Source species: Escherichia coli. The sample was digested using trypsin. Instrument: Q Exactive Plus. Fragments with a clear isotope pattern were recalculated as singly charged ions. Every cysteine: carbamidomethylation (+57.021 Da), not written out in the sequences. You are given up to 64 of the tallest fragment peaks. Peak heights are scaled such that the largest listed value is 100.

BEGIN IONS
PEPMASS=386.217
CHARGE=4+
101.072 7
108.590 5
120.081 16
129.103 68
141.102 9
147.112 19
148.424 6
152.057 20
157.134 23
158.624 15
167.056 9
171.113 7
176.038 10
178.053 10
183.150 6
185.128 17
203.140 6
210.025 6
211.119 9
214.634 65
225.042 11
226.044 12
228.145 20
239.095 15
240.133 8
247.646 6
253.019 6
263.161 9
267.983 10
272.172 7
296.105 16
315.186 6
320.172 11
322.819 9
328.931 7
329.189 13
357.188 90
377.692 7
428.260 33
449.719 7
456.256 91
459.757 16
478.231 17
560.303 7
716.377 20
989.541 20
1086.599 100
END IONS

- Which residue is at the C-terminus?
  Lysine, K.

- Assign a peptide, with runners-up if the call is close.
  AREVPAAIQKAMEK (confidence 0.99)

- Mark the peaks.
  {"101.072": "Q immonium", "129.103": "y1-H2O", "147.112": "y1", "157.134": "int(AI-CO)", "185.128": "int(AI)", "211.119": "b2-NH3", "228.145": "b2", "240.133": "int(PAA)", "329.189": "a3", "357.188": "b3", "428.260": "a4", "456.256": "b4", "459.757": "y8^2", "478.231": "y4", "716.377": "y6-H2O", "989.541": "y9", "1086.599": "y10"}

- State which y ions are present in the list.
  y1, y4, y8, y9 and y10.

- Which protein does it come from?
  Small ribosomal subunit protein uS5 (rpsE, P0A7W3), residues 53 to 66.

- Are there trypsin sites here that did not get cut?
  2, located after R2 and K10.